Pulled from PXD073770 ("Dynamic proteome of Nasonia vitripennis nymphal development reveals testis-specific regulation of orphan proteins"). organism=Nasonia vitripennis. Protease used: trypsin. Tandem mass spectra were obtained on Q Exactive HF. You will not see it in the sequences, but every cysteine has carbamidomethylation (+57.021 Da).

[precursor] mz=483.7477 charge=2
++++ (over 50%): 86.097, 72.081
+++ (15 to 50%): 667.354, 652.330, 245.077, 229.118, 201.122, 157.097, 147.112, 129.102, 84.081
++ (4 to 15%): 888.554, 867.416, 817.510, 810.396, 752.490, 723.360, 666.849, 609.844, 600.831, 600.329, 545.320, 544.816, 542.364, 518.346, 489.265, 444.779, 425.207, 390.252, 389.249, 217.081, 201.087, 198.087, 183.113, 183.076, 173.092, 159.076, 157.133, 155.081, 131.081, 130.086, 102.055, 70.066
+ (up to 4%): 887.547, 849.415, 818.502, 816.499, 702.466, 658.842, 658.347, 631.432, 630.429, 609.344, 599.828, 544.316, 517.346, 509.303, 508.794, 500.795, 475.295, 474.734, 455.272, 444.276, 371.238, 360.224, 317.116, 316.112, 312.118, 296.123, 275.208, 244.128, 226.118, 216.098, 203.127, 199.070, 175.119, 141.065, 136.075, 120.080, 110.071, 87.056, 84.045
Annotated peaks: y1 = 147.112, y3 = 360.224, y4 = 489.265, y5 = 652.330, y6 = 723.360, y7 = 810.396, y8 = 867.416, b2 = 157.097, b3 = 244.128, y1-NH3 = 130.086, y8-H2O = 849.415, y8-H2O²⁺ = 425.207, b3-H2O = 226.118, a2 = 129.102, p-H2O²⁺ = 474.734, internal GSA-H2O = 198.087, internal GSA = 216.098, imm(V) = 72.081, imm(E-H2O) = 84.045, imm(K-NH3) = 84.081, imm(N) = 87.056, imm(E) = 102.055, imm(Y) = 136.075
Leading candidate: VGSAYENVK [99%]
Chemical formula: C42H67N11O15
Intensity explained: 38%
Observed mass: 965.481 Da
Residues whose order the peaks leave open: N7-V8